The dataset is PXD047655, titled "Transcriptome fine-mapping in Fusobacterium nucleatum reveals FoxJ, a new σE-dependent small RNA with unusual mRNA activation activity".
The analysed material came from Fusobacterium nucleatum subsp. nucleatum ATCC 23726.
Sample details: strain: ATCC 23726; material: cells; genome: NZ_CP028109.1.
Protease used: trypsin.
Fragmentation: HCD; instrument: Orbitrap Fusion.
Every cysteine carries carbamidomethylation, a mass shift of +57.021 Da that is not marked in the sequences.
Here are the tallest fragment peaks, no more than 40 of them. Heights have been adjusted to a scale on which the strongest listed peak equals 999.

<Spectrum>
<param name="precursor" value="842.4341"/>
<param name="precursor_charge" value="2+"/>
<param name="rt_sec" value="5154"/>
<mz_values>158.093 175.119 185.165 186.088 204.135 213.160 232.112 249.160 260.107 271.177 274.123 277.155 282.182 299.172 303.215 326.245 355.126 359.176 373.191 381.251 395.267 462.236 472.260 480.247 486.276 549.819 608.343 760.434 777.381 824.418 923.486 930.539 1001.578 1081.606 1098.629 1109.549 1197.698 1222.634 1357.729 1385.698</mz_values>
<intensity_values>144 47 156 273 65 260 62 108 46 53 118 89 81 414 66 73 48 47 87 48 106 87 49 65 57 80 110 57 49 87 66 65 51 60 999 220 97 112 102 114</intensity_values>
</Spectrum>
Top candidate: NAIYLGEVTDKFEGK
ID confidence: near certain
Alternatives: none
PTMs: none | Elemental formula: C76H118N18O25 | Precursor mass error: +1.2 ppm
Peak identities: {"y2": 204.135, "y4": 480.247, "y5": 608.343, "y7": 824.418, "y8": 923.486, "y10": 1109.549, "y11": 1222.634, "y12": 1385.698, "b2": 186.088, "b3": 299.172, "b4": 462.236, "a2": 158.093, "a3": 271.177}
Likely co-fragmented peptide: VIICVPAGITQVEKR, 2+, precursor 841.99. Ions: y1 175.119, b2 213.160, y2 303.215, b3 326.245, b4 486.276, y6 760.434, y8 930.539, y9 1001.578, y10 1098.629, y11 1197.698, y12 1357.729